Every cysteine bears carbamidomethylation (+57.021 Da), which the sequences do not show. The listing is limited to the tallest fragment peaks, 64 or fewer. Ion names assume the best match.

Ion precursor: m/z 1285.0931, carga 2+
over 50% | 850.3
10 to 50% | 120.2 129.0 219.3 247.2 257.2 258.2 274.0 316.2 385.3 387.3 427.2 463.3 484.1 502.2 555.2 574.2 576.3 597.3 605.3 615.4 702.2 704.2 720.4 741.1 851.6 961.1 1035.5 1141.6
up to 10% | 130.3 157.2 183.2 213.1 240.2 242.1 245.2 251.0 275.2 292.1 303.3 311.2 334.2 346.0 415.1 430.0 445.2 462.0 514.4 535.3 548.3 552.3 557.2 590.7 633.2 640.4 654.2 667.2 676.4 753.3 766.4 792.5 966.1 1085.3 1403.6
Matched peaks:
y4 535.3
y5 753.3
y6 850.3
y8 1141.6
y10 1403.6
b2 247.2
b3 334.2
b7 766.4
y1-H2O 129.0
y2-H2O 257.2
y2-NH3 258.2
b3-H2O 316.2
b6-H2O 633.2
b10-H2O 1035.5
a2 219.3
imm. F 120.2
Hits: {"VFSSTEDAESIFDYQPW(diox)FIQK": "probable"}
Mods: dioxidation on W17 | Formula: C119H165N25O39 | Theoretical neutral mass: 2568.1697 Da | Error: +0.8 ppm | Share of listed intensity explained: 35% | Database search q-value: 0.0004 | Order not fixed by the main ion series: V1-F2, S4-D7, A8-I11, F12-D13, Y14-Q15, F18-K21

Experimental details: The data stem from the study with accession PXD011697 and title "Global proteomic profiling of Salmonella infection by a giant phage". Sample from Salmonella phage SPN3US. Sample details: material: cells; medium: M9CA medium with glucose. Digestion enzyme: trypsin. What were the spectra measured on? Orbitrap Fusion Lumos. Fragment masses are of low resolution, good to about 0.5 m/z.